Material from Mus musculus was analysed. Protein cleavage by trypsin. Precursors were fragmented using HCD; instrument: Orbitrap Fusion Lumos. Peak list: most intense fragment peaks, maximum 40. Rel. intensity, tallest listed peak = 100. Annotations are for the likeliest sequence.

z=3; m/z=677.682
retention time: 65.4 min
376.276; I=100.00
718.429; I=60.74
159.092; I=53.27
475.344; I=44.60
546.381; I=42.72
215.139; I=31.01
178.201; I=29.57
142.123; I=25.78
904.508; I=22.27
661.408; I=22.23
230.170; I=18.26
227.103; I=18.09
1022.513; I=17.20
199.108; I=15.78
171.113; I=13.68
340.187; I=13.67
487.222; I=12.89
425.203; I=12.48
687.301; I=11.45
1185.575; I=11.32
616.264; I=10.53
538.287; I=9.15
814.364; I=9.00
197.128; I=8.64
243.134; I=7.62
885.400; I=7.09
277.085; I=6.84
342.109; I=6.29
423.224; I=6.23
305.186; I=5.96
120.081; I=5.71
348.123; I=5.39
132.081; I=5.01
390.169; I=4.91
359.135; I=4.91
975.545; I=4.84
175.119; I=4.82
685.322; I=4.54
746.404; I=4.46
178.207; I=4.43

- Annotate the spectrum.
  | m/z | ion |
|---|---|
| 376.276 | y1 |
| 718.429 | y5 |
| 159.092 | immonium W |
| 475.344 | y2 |
| 546.381 | y3 |
| 215.139 | a2 |
| 904.508 | y6 |
| 661.408 | y4 |
| 230.170 | intact tag |
| 227.103 | internal PE |
| 199.108 | internal PT |
| 171.113 | internal AV |
| 340.187 | b3 |
| 487.222 | internal PELM[Oxidation] |
| 425.203 | internal PTPE |
| 687.301 | internal PELM[Oxidation]EA |
| 616.264 | internal PELM[Oxidation]E |
| 538.287 | b5 |
| 243.134 | b2 |
| 277.085 | internal M[Oxidation]E |
| 423.224 | b4-H2O |
| 348.123 | internal M[Oxidation]EA |
| 390.169 | internal ELM[Oxidation] |
| 359.135 | internal WGD |
| 975.545 | y7 |
| 685.322 | internal PTPELM[Oxidation] |

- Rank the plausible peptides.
  ELPTPELM[Oxidation]EAWGDAVK[TMT6plex]
Probability: 98%
Other possibilities: none found

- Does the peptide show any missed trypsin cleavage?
  Zero.

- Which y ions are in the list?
  y1, y2, y3, y4, y5, y6 and y7.

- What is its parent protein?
  Complement component C8 beta chain (C8b, Q8BH35), residues 441 to 456.

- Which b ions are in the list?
  b2, b3 and b5.